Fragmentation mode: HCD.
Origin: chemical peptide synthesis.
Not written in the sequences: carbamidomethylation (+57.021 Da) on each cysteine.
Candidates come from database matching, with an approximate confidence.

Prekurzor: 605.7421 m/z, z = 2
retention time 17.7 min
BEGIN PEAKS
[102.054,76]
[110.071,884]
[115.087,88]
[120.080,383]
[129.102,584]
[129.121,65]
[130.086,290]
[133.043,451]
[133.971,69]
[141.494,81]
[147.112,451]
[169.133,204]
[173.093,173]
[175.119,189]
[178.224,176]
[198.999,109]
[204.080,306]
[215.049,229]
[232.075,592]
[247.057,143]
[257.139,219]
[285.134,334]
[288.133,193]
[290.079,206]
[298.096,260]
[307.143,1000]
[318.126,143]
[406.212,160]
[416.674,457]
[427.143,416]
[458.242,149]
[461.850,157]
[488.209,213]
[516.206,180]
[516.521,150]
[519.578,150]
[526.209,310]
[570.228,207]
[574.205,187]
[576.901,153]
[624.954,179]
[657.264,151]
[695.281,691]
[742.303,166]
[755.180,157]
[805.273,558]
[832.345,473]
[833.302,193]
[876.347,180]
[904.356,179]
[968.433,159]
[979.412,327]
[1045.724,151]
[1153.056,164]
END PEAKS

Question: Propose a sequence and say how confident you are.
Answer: ACFHCEVCK - secure, 99%

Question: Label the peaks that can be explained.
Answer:
- y2, 307.143
- immonium H, 110.071
- y5, 695.281
- b2, 232.075
- y1-H2O, 129.102
- b6, 805.273
- y6, 832.345
- y6(2+), 416.674
- immonium C(cam), 133.043
- y1, 147.112
- internal HCE, 427.143
- immonium F, 120.080
- internal FH, 285.134
- y7, 979.412
- internal HCEV, 526.209
- a2, 204.080
- y1-NH3, 130.086
- internal HC, 298.096
- internal FH-CO, 257.139
- a4, 488.209
- y8(2+), 570.228
- internal CE, 290.079
- internal FHCE, 574.205
- b4, 516.206
- y3, 406.212
- immonium E, 102.054

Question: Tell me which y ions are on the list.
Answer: y1, y2, y3, y5, y6, y7 and y8.